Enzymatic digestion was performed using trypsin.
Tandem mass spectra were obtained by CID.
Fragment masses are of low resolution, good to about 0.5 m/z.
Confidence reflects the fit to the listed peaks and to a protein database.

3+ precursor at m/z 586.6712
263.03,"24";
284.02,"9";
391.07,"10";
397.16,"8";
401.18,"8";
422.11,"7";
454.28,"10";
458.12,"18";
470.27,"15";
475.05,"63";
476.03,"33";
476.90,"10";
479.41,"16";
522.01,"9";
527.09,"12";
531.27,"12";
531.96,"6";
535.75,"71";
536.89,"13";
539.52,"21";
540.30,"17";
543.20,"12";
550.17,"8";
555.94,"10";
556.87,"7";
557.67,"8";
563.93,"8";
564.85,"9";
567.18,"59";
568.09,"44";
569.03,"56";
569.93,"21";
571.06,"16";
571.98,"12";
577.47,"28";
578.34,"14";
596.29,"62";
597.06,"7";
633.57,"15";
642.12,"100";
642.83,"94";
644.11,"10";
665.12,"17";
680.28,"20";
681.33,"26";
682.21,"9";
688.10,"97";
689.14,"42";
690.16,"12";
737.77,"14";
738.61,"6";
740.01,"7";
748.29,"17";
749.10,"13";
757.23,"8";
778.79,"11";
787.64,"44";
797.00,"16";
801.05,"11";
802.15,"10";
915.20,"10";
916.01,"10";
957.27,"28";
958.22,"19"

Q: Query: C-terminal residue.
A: Residue: phenylalanine (F).

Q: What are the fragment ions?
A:
263.03  y2
284.02  b3
397.16  b4
401.18  y7(2+)
422.11  b8(2+)
454.28  b5
458.12  y8(2+)
470.27  b9-18(2+)
475.05  y4
479.41  b9(2+)
535.75  b10(2+)
539.52  y9(2+)
567.18  b6
596.29  y10(2+)
642.12  b12(2+)
680.28  b7
681.33  y12(2+)
688.10  y6
689.14  y6+i
737.77  y13(2+)
748.29  b14(2+)
787.64  y14(2+)
797.00  b15(2+)

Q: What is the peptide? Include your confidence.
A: {"IAVIGLLYNLGRPDPF": 0.99}

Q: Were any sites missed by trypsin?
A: No missed cleavages.

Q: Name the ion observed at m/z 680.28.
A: The ion b7 accounts for m/z 680.28: the first 7 residues (IAVIGLL), charge 1+.

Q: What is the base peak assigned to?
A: The peak at m/z 642.12 belongs to b12(2+), i.e. the first 12 residues (IAVIGLLYNLGR), charge 2+.